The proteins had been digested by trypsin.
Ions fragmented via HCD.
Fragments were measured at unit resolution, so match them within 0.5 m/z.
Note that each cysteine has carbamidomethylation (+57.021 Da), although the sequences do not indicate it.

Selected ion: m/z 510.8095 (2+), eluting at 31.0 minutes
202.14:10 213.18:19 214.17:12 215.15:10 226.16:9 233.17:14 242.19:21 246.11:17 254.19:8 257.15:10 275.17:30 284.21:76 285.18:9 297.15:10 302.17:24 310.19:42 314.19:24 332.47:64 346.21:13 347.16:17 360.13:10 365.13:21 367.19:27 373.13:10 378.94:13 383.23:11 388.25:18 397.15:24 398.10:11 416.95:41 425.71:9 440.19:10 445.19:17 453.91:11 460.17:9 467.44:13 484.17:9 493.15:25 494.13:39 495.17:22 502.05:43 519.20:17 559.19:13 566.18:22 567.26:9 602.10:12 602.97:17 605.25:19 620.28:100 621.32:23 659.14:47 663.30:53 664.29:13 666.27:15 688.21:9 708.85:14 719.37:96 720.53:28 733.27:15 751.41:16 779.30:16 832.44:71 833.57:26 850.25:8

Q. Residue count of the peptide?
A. 9 residues long.

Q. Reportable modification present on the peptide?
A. No reportable modification.

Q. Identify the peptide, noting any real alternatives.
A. STLVTMLKK
Probability correct: 99%

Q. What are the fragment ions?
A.
620.28,y5+
719.37,y6+
832.44,y7+
502.05,precursor-H2O++
416.95,y7++
275.17,y2+
720.53,y6+ iso1
833.57,y7+ iso1
302.17,b3+
621.32,y5+ iso1
388.25,y3+
519.20,y4+
467.44,y8++
257.15,y2-H2O+
360.13,y6++
484.17,b5-H2O+

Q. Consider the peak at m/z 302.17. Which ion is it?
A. m/z: 302.17 | Ion: b3+ | Description: the first 3 residues (STL), charge 1+